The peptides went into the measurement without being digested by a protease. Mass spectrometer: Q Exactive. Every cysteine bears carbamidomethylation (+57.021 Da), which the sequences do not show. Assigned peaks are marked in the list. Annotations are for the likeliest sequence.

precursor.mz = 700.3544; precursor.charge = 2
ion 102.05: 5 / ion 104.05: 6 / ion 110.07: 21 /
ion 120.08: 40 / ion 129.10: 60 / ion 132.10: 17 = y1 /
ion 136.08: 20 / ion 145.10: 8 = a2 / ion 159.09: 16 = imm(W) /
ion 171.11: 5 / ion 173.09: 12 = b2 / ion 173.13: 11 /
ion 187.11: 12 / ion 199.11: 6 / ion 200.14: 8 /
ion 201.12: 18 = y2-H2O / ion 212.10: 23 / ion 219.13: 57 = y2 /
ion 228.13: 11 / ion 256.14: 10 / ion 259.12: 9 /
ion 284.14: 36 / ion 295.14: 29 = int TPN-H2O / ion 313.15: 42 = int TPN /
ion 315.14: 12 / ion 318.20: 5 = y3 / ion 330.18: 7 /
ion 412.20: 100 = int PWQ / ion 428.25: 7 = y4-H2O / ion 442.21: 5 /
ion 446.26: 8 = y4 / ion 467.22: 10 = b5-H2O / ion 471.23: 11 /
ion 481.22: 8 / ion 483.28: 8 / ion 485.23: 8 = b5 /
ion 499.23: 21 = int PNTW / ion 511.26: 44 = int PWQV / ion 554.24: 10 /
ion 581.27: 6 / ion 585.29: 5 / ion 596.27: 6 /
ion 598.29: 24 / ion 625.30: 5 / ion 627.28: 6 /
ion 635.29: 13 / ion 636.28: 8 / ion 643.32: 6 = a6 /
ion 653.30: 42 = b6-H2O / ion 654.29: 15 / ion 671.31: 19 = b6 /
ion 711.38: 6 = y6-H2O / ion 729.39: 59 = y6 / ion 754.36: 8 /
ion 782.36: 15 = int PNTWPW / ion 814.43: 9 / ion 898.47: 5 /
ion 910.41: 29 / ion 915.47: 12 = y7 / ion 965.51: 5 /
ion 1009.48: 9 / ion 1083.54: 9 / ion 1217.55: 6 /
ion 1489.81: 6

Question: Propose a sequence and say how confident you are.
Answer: ATPNTWPWQVSL
Confidence: secure, 99%

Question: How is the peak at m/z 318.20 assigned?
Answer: That peak, m/z 318.20, is y3: the last 3 residues (VSL), charge 1+.

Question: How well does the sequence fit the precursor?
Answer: Error in ppm: +0.7 (calculated m/z 700.3539).

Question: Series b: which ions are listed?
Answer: b2, b5 and b6.

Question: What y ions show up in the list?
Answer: y1, y2, y3, y4, y6 and y7.